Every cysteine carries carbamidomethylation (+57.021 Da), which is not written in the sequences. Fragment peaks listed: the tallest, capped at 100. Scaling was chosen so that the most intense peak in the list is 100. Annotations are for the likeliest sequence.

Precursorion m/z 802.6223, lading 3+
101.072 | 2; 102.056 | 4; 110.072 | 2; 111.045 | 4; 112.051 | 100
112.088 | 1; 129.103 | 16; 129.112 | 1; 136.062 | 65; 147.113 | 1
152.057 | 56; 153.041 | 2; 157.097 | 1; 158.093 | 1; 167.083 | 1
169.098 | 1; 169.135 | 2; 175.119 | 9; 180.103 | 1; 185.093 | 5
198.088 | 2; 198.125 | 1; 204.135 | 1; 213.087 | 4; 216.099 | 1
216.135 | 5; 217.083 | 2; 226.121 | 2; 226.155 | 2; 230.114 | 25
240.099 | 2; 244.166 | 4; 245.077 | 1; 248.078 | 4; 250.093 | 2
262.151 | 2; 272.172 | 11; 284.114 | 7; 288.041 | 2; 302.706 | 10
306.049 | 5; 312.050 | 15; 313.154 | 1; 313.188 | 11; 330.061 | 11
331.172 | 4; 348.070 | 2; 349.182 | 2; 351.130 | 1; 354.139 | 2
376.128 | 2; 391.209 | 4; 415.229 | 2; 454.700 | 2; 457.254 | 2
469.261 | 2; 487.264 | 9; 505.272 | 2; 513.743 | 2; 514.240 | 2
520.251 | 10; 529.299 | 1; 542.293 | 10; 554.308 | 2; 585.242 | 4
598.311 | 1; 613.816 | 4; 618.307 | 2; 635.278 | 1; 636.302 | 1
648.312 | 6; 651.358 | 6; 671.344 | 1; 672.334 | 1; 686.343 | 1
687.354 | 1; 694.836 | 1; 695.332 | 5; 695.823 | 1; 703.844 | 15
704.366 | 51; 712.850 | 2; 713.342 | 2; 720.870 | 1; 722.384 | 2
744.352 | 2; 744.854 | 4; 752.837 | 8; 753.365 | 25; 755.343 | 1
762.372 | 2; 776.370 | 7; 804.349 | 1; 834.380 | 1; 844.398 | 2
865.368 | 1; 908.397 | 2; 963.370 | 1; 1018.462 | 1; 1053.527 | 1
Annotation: y1 +R at 175.12, y2 +S at 262.15, y3 +S at 349.18, y5 +GV at 505.27, b3 +RYA at 391.21, b4 +E at 520.25, b5 +Q at 648.31, b6 +Q at 776.37, y1-NH3 at 158.09, y3-H2O at 331.17, y5-H2O at 487.26, y6-H2O at 618.31, y8-H3PO4 at 834.38, a1 at 129.11, Imm-Q at 101.07, Imm-E at 102.06, Imm-R-NH3 at 112.09
Proposed peptide: RYAEQQGS(+79.97)DDEDES(+79.97)MGVSSR
Certainty: tentative
Other candidates: RYAEQQGS(+79.97)DDEDESMGVS(+79.97)SR (speculative); RYAEQQGSDDEDES(+79.97)MGVS(+79.97)SR (speculative)
Taxon: Neurospora crassa | Neutral mass: 2404.845 Da

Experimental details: The sample analysed here came from Neurospora crassa. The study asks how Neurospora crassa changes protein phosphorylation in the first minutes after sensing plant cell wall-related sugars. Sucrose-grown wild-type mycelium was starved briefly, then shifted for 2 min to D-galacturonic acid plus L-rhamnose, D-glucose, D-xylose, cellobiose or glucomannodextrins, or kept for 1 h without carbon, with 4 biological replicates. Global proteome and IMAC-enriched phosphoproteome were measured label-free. The sample: strain: FGSC 2489; genotype: wild type; medium: Vogel's salts, pre-grown on 2% sucrose; treatment: cellobiose; dose: 0.5%; time: 2 minute; extract: IMAC phosphopeptide enrichment. Digested with trypsin. Spectra were acquired on Q Exactive.